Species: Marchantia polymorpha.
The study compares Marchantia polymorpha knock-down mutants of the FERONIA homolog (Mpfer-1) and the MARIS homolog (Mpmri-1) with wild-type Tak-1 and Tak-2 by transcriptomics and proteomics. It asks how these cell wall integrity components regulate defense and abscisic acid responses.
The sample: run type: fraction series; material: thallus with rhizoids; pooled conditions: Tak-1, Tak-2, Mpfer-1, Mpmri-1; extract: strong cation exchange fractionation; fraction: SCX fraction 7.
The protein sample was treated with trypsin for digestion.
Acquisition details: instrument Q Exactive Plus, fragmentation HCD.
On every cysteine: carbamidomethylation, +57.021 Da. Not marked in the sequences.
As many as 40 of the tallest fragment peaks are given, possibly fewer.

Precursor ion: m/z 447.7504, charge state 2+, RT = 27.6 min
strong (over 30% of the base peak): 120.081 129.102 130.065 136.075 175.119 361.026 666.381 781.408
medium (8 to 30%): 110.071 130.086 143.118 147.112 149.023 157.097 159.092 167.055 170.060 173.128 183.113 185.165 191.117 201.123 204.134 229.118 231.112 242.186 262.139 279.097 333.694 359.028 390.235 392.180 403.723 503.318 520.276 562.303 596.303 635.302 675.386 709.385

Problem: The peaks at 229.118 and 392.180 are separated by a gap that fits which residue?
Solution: Observed difference: 163.062. Matching residue: tyrosine (Y). Residue mass: 163.063.

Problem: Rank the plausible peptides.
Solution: IDYLKDK (confidence 99%)

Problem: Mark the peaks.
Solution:
m/z 147.112: y1
m/z 262.139: y2
m/z 390.235: y3
m/z 503.318: y4
m/z 666.381: y5
m/z 333.694: y5++
m/z 781.408: y6
m/z 229.118: b2
m/z 392.180: b3
m/z 129.102: y1-H2O
m/z 130.086: y1-NH3
m/z 201.123: a2
m/z 520.276: internal DYLK
m/z 136.075: imm(Y)